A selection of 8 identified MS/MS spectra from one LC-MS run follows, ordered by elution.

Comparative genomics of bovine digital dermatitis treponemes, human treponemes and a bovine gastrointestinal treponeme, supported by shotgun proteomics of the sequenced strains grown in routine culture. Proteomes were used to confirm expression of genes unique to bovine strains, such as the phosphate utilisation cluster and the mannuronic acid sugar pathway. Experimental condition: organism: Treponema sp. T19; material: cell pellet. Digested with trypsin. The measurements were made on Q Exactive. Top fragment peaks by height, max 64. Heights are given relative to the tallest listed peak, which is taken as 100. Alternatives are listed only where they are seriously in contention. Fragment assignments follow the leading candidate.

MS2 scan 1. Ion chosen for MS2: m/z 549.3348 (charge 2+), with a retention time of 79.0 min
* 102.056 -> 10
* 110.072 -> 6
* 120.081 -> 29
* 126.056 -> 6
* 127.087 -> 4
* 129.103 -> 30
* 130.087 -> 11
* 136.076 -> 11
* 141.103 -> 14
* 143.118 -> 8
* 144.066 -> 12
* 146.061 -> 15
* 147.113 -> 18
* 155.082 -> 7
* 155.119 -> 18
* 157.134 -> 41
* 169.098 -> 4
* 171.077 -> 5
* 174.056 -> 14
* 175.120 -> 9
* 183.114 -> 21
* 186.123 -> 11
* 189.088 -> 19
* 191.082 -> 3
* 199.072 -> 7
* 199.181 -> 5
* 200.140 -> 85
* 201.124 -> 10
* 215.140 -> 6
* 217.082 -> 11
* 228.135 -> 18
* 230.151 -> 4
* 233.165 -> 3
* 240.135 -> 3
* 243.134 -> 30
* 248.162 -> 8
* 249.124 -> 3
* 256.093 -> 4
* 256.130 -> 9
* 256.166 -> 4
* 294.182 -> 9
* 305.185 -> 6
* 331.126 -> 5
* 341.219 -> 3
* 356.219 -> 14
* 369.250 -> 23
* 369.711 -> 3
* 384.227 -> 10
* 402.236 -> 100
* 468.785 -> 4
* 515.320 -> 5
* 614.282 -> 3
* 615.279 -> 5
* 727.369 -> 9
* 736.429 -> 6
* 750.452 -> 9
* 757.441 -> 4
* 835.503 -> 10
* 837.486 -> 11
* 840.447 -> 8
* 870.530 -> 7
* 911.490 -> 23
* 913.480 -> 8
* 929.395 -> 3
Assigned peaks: immonium E 102.06 | y1-18 129.10 | y1-17 130.09 | y1 147.11 | a2 200.14 | b2 228.14 | y2-18 230.15 | y2 248.16 | internal PGT 256.13 | y3 305.19 | b3 341.22 | internal ILE 356.22 | y4-18 384.23 | y4 402.24 | y5 515.32 | y7 757.44 | y8 870.53
Candidate: NILELIPGTK (confidence 99%)
Modified residues: none; Calculated monoisotopic mass: 1096.6492 Da

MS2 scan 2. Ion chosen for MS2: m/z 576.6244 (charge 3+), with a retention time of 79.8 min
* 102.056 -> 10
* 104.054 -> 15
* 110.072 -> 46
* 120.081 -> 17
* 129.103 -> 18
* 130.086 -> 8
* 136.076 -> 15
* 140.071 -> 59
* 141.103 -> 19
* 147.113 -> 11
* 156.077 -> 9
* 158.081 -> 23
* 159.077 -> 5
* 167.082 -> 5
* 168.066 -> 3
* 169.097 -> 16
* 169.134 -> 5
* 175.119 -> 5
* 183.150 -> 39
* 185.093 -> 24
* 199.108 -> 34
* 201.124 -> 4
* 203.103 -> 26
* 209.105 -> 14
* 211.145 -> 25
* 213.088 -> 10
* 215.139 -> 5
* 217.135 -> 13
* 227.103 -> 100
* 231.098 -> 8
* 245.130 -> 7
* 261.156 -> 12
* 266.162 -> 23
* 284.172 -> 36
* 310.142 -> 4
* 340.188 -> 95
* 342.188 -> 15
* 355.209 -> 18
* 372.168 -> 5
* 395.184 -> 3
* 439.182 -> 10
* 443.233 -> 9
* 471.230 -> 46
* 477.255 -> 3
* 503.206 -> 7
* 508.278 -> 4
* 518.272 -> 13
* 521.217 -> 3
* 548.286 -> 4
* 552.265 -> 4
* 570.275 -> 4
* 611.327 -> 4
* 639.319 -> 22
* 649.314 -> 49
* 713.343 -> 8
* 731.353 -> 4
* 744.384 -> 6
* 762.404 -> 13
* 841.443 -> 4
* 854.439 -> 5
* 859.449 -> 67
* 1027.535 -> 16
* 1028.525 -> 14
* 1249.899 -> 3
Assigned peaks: a1 102.06 | immonium M 104.05 | immonium H 110.07 | y1-18 129.10 | y1-17 130.09 | immonium Y 136.08 | y1 147.11 | a2 203.10 | b2-18 213.09 | b2 231.10 | y2-18 266.16 | y2 284.17 | b3-18 310.14 | internal PEL 340.19 | y3 355.21 | internal YAH 372.17 | b4-18 439.18 | internal PELM 471.23 | internal MYAH 503.21 | y4 518.27 | b5-18 552.27 | b5 570.28 | internal PELMPA 639.32 | y5 649.31 | internal PIMYAH 713.34 | y6 762.40 | y7 859.45 | y9 1027.54
Candidate: ETPELMPAPIMYAHK (confidence 99%)
Modified residues: none; Calculated monoisotopic mass: 1726.8422 Da

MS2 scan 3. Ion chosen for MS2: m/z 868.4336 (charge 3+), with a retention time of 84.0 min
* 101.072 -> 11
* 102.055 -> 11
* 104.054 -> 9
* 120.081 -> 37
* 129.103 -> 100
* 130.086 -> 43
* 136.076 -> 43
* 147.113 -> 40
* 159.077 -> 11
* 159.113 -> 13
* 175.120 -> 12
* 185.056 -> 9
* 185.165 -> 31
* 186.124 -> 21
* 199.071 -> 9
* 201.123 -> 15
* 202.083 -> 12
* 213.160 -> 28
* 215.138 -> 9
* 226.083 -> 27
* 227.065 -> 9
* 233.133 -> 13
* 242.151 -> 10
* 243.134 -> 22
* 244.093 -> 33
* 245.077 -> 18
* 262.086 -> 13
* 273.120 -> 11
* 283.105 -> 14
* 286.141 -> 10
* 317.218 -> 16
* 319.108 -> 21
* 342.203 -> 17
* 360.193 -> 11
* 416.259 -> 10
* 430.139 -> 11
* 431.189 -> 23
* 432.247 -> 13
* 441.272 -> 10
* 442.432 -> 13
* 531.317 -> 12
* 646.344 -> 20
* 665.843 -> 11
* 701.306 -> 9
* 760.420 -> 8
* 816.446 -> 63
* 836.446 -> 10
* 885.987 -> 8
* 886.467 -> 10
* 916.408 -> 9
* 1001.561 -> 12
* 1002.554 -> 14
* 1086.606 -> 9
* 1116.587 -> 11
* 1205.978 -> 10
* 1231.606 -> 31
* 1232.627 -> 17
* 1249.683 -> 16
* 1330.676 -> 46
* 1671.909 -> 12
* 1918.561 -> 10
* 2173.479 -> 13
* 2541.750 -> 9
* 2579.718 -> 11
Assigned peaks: immonium E 102.06 | immonium M 104.05 | y1-18 129.10 | y1-17 130.09 | y1 147.11 | b2 159.08 | y3^2+ 159.11 | b3 273.12 | internal GID 286.14 | y3 317.22 | internal GNM[Oxidation] 319.11 | internal VIE 342.20 | internal M[Oxidation]IV 360.19 | y4 432.25 | internal VIEV 441.27 | y5 531.32 | y6 646.34 | y13^2+ 665.84 | y8 816.45 | y16^2+ 836.45 | y17^2+ 885.99 | y10 1001.56 | y11 1116.59 | y12 1231.61 | y13 1330.68 | y16 1671.91
Candidate: ASNEGNM[Oxidation]IVIEVVDDGKGIDVDAVK (confidence 99%)
Modified residues: oxidation on M7; Calculated monoisotopic mass: 2602.2796 Da

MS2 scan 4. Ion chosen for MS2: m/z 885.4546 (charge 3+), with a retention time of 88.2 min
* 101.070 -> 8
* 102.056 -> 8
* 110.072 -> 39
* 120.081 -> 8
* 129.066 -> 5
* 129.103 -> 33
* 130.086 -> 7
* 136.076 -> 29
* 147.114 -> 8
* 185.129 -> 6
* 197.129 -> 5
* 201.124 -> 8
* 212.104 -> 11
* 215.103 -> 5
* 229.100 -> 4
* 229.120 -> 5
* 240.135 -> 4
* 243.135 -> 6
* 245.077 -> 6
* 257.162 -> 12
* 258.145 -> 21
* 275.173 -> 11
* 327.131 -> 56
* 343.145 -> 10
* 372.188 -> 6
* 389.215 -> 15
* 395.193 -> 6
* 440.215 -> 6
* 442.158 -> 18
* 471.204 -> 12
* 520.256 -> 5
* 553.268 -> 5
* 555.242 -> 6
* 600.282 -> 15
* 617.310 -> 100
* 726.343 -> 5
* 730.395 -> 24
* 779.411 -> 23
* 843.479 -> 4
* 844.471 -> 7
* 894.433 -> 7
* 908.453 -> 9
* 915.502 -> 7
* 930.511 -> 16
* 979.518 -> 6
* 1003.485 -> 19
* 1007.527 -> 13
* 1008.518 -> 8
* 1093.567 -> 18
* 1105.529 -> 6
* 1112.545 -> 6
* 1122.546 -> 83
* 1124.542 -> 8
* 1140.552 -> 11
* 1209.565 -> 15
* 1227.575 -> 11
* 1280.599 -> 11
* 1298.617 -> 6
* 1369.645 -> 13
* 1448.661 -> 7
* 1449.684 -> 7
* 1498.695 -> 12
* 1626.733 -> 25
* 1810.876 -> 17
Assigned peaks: immonium Q 101.07 | immonium E 102.06 | immonium H 110.07 | immonium F 120.08 | y1-18 129.10 | y1-17 130.09 | y1 147.11 | b4^2+ 229.12 | y2-18 257.16 | y2-17 258.15 | y2 275.17 | b4-17 440.22 | y7 844.47 | y8 915.50 | b9 1003.49 | a10 1112.55 | b10-18 1122.55 | b10 1140.55 | b11-18 1209.57 | b11 1227.58 | b12-18 1280.60 | b12 1298.62 | b13 1369.65 | b14 1498.70 | b15 1626.73 | b17 1810.88
Candidate: KAEQQFEAAHSAAEQIALIDEVQK (confidence 99%)
Modified residues: none; Calculated monoisotopic mass: 2653.3348 Da
Probable second peptide in the scan: VDEPREPALDPNDLYSILPMNQK, 3+, precursor 885.45. Ions: b2 215.10 | y3 389.22 | y4 520.26 | y5 617.31 | b6 726.34 | y6 730.40 | y7 843.48 | b8 894.43 | y8 930.51 | y9 1093.57 | b13 1448.66

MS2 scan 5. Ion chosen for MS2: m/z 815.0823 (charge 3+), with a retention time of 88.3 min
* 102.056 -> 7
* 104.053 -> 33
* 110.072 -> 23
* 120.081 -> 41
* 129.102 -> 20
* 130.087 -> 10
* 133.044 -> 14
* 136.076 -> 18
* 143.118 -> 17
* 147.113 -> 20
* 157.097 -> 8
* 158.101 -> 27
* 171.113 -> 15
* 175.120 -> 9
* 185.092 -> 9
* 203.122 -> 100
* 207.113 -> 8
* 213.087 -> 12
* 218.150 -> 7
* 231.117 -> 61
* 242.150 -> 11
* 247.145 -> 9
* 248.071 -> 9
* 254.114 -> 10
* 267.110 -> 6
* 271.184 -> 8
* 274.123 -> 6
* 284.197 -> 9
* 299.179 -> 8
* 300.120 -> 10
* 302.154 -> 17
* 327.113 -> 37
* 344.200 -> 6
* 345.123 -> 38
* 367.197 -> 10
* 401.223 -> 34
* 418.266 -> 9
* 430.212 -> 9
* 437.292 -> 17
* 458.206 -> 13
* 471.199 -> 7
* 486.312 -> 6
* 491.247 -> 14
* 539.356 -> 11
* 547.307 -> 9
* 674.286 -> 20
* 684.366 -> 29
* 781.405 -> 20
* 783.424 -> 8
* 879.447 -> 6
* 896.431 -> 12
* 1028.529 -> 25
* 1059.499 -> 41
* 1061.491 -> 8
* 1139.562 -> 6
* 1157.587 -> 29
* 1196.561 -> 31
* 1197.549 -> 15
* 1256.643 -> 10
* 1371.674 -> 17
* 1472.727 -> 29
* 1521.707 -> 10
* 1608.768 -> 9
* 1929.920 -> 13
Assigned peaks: immonium E 102.06 | immonium M 104.05 | immonium H 110.07 | y1-18 129.10 | y1-17 130.09 | immonium C(cam) 133.04 | internal IG-28 143.12 | y1 147.11 | internal PS-28 157.10 | internal IG 171.11 | internal PS 185.09 | a2 203.12 | b2 231.12 | internal SC[Carbamidomethyl] 248.07 | internal HE 267.11 | internal C[Carbamidomethyl]I 274.12 | internal IGI 284.20 | internal PSC[Carbamidomethyl]-18 327.11 | b3 344.20 | internal PSC[Carbamidomethyl] 345.12 | b4 401.22 | y4 418.27 | internal IPSC[Carbamidomethyl] 458.21 | y5 547.31 | internal PSC[Carbamidomethyl]ITD 674.29 | y6 684.37 | y7 783.42 | y10 1028.53 | y11-18 1139.56 | y11 1157.59 | y12 1256.64 | y13 1371.67 | y14 1472.73 | y18 1929.92
Candidate: MVIGIPSC[Carbamidomethyl]ITDVESSAVHESALK (confidence 99%)
Modified residues: carbamidomethylation on C8; Calculated monoisotopic mass: 2442.2134 Da
Probable second peptide in the scan: AGLESFTESPDLHYDLAC[Carbamidomethyl]VYR, 3+, precursor 815.05. Ions: y1 175.12 | b3 242.15 | y6 781.41 | y7 896.43 | y8 1059.50 | y12 1521.71

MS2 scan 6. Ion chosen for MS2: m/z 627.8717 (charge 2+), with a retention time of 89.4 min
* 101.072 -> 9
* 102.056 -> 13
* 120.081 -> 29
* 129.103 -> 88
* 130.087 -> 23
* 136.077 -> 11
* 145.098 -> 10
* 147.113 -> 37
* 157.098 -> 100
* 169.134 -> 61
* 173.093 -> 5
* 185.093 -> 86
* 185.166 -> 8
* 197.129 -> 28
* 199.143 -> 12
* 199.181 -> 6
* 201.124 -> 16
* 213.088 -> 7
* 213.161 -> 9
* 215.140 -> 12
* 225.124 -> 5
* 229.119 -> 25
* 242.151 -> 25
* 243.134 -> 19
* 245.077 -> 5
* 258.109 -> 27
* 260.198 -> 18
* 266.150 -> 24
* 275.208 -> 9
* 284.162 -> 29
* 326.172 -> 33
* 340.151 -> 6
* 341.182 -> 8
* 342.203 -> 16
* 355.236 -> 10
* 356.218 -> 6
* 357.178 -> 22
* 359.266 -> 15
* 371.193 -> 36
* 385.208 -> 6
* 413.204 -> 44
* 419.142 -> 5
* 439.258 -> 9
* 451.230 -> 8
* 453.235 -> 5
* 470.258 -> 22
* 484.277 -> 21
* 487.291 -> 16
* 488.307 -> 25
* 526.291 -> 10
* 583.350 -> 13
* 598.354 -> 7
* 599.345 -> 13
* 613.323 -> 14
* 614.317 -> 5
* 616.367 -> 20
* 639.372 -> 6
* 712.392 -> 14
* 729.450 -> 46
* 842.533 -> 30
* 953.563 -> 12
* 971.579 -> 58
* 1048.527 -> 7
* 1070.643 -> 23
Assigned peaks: immonium Q 101.07 | immonium E 102.06 | y1-18 129.10 | y1-17 130.09 | y1 147.11 | a2 157.10 | internal PV-28 169.13 | b2 185.09 | internal VL-28 185.17 | internal PV 197.13 | internal VE-28 201.12 | internal VL 213.16 | internal EI-28 215.14 | internal EI-18 225.12 | internal VE 229.12 | internal IQ 242.15 | internal EI 243.13 | internal QE 258.11 | y2 260.20 | b3-18 266.15 | b3 284.16 | internal PVE 326.17 | internal VEI 342.20 | internal IIQ 355.24 | internal EII 356.22 | internal QEV 357.18 | y3 359.27 | internal IQE 371.19 | a4 385.21 | b4 413.20 | internal PVEI 439.26 | internal IQEV 470.26 | internal EIIQ 484.28 | y4 488.31 | b5 526.29 | y5-18 598.35 | y5-17 599.35 | y5 616.37 | b6 639.37 | y6 729.45 | y7 842.53 | y8-18 953.56 | y8 971.58 | y9 1070.64
Candidate: SPVEIIQEVLK (confidence 99%)
Modified residues: none; Calculated monoisotopic mass: 1253.7231 Da

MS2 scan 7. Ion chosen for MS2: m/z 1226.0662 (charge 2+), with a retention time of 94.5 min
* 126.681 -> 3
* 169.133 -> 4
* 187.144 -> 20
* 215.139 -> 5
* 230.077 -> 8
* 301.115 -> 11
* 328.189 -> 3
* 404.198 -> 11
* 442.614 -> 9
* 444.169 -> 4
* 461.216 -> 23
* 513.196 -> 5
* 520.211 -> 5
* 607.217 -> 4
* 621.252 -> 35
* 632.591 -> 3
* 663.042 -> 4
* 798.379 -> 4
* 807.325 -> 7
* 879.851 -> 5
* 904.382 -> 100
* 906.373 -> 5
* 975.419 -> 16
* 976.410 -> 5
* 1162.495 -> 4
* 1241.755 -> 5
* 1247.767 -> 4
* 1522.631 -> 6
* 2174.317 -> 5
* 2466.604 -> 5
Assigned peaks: a2 187.14 | b2 215.14 | internal ND 230.08 | internal NDA 301.12 | internal LVD 328.19 | y3 404.20 | internal PWC[Carbamidomethyl] 444.17 | y4 461.22 | y5 621.25 | y6 807.33 | y7 904.38 | y8 975.42 | y12 1522.63
Candidate: TINDAETALVDFWAPWC[Carbamidomethyl]GPC[Carbamidomethyl]K (confidence 90%)
Modified residues: carbamidomethylation on C17 and carbamidomethylation on C20; Calculated monoisotopic mass: 2450.1035 Da

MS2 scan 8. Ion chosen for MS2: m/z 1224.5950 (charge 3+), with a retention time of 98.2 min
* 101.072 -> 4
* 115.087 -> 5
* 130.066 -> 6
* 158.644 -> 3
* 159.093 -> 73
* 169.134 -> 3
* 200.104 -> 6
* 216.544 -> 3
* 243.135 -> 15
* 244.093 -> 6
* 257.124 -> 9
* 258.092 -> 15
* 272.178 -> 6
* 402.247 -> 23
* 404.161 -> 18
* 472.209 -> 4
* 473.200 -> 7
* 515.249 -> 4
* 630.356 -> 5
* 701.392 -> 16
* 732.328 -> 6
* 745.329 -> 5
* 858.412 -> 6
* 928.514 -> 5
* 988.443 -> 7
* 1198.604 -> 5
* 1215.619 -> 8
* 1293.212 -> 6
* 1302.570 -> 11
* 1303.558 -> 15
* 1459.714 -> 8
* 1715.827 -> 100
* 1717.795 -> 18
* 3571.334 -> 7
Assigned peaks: immonium Q 101.07 | immonium W 159.09 | b2 200.10 | internal LE 243.14 | internal DQ 244.09 | b3 257.12 | internal PC[Carbamidomethyl] 258.09 | y3 402.25 | b4 404.16 | y5 630.36 | y6 701.39 | y15^2+ 858.41 | y8 928.51 | b10 988.44 | y11-17 1198.60 | y11 1215.62 | b13 1302.57 | y15 1715.83
Candidate: AQGM[Oxidation]PTSADIADQWLELIPC[Carbamidomethyl]GWSAEQVALDNLR (confidence 90%)
Modified residues: oxidation on M4 and carbamidomethylation on C20; Calculated monoisotopic mass: 3670.7396 Da